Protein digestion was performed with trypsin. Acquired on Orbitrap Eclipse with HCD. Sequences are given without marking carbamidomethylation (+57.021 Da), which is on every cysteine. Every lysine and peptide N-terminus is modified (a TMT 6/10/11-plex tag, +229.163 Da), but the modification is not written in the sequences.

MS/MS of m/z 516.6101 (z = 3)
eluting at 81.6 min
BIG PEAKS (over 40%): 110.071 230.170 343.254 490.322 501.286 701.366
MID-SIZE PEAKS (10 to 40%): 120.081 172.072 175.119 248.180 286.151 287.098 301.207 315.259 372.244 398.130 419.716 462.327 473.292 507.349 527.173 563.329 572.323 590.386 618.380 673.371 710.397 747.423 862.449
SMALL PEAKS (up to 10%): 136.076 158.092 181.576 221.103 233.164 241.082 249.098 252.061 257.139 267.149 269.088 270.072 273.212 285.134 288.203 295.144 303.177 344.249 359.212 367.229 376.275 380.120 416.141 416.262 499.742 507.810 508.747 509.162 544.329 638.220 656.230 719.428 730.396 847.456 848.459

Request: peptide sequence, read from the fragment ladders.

The precursor m/z of 516.6101 at charge 3+ translates to a neutral mass of 1546.808 Da.

y series, reading in from the C-terminus, initial value water plus a proton (19.018):
y1 175.119: +156.101 = R
y2 303.177: +128.058 = Q
y3 416.262: +113.085 = L/I
y4 563.329: +147.067 = F
y5 710.397: +147.068 = F
y6 847.456: +137.059 = H
From the final y ion to the whole peptide (MH+): 700.36 = a gap, left open

b ions read from the N-terminal end; the starting point is a proton (1.007):
b1 301.207: +300.200 = A with the terminal +229.16
b2 372.244: +71.037 = A
b3 501.286: +129.042 = E
b4 572.323: +71.037 = A
b5 701.366: +129.043 = E

With a calculated mass of 1546.810 Da, AAEAEHFFLQR is the matched peptide. The steps do not tell L from I, so the letters chosen there are not shown by the ladders.

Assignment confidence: 0.99
Ions assigned:
mz,ion
110.071,imm(H)
230.170,tag ion
701.366,b5
501.286,b3
572.323,b4
120.081,imm(F)
710.397,y5
175.119,y1
563.329,y4
673.371,a5
372.244,b2
419.716,b6^2
301.207,b1
286.151,y2-NH3
473.292,a3
416.262,y3
295.144,internal FF
267.149,internal FF-CO
544.329,a4
273.212,a1
158.092,y1-NH3
257.139,internal HF-CO
303.177,y2
285.134,internal HF
847.456,y6
344.249,a2